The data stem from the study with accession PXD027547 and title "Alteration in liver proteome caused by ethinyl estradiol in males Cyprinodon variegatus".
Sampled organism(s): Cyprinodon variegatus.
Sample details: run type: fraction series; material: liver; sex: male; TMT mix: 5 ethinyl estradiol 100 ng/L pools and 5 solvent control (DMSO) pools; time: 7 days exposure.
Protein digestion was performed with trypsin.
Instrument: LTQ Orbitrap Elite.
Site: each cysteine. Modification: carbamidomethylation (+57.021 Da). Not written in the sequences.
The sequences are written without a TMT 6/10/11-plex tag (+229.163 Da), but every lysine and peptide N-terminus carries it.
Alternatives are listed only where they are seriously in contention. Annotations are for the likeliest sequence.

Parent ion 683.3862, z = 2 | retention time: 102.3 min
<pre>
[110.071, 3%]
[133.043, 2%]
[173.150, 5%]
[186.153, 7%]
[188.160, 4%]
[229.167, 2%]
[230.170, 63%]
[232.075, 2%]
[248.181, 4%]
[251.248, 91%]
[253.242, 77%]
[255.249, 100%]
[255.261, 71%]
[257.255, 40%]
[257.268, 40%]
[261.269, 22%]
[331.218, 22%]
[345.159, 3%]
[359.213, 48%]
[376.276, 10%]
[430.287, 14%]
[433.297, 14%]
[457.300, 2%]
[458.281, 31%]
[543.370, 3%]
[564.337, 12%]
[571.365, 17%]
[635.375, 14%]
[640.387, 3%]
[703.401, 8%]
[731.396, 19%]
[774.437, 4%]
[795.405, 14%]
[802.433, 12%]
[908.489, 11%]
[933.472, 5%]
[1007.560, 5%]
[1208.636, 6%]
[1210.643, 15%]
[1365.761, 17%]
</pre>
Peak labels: 376.276 y1 +K, 433.297 y2 +G, 564.337 y3 +M, 635.375 y4 +A, 795.405 y5 +C, 908.489 y6 +L, 1007.560 y7 +V, 359.213 b1 +E, 458.281 b2 +V, 571.365 b3 +L, 731.396 b4 +C, 802.433 b5 +A, 933.472 b6 +M, 331.218 a1, 430.287 a2, 543.370 a3, 703.401 a4, 774.437 a5, 1365.761 parent, 345.159 LCA internal, 133.043 imm(C(cam)), 230.170 tag ion
Leading candidate: EVLCAMGK
P(correct): 0.99
PTMs: only the fixed ones
Calculated mass: 1364.7562 Da
Error: +1.2 ppm
Intensity explained: 41%
Cleavages seen: 7 of 7
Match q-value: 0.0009
Protein: Amine oxidase (A0A3Q2DHG4)